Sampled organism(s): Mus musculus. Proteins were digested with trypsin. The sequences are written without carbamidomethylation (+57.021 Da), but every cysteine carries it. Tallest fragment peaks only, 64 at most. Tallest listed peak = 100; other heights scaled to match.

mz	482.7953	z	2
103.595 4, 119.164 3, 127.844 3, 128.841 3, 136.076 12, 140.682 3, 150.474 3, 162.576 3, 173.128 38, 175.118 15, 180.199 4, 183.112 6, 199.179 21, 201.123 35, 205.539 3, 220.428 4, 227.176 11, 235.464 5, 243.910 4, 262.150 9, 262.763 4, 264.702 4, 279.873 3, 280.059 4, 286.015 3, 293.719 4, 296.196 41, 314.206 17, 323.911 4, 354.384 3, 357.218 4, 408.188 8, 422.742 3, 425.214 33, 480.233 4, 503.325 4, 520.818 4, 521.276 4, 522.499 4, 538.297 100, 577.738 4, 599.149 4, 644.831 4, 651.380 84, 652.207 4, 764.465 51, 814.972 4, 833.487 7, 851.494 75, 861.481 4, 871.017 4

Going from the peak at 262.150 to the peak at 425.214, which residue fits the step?
A gap of 163.064 fits tyrosine (Y), residue mass 163.063.

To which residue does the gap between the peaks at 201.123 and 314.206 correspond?
The interval measures 113.083 and matches leucine or isoleucine (L/I), residue mass 113.084.

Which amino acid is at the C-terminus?
Arginine, symbol R.

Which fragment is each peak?
175.118 -> y1 +R, 262.150 -> y2 +S, 425.214 -> y3 +Y, 538.297 -> y4 +L, 651.380 -> y5 +I, 764.465 -> y6 +L, 851.494 -> y7 +S, 201.123 -> b2 +LS, 314.206 -> b3 +L, 408.188 -> y3-NH3, 833.487 -> y7-H2O, 183.112 -> b2-H2O, 296.196 -> b3-H2O, 173.128 -> a2, 199.179 -> internal LI-CO, 227.176 -> internal LI, 503.325 -> internal LILY, 136.076 -> Imm-Y

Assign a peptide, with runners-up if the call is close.
LSLILYSR (confident, 99%)

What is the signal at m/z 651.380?
m/z 651.380 is y5: the last 5 residues (ILYSR), charge 1+.

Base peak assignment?
m/z 538.297 is y4: the last 4 residues (LYSR), charge 1+.

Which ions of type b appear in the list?
b2 and b3.

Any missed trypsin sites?
The peptide contains none.